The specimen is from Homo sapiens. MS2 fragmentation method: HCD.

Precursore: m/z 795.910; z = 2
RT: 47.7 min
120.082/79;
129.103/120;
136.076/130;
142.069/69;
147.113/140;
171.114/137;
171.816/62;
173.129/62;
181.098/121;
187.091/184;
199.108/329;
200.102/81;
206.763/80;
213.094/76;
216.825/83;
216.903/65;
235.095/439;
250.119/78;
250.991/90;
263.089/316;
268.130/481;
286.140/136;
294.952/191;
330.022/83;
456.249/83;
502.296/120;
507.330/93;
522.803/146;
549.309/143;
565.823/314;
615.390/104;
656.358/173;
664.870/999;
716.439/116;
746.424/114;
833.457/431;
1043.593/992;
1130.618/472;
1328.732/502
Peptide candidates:
#1 MMPTSPLSMINQIK [99%]
Modified residues: none | Formula: C68H119N17O20S3 | Monoisotopic mass: 1589.7979 Da | From protein: Sorting nexin-7 (SNX7, Q9UNH6) | Position in protein: 9-22 | Residues whose order the peaks leave open: P3-T4, P6-L7, N11-I13
Labelled peaks: 129.10 = y1-H2O; 147.11 = y1; 171.11 = internal PT-CO; 181.10 = internal PT-H2O; 199.11 = internal PT; 235.10 = a2; 263.09 = b2; 268.13 = internal PTS-H2O; 286.14 = internal PTS; 502.30 = y4; 565.82 = y10²⁺; 615.39 = y5; 656.36 = y12-NH3²⁺; 664.87 = y12²⁺; 746.42 = y6; 833.46 = y7; 1043.59 = y9; 1130.62 = y10; 1328.73 = y12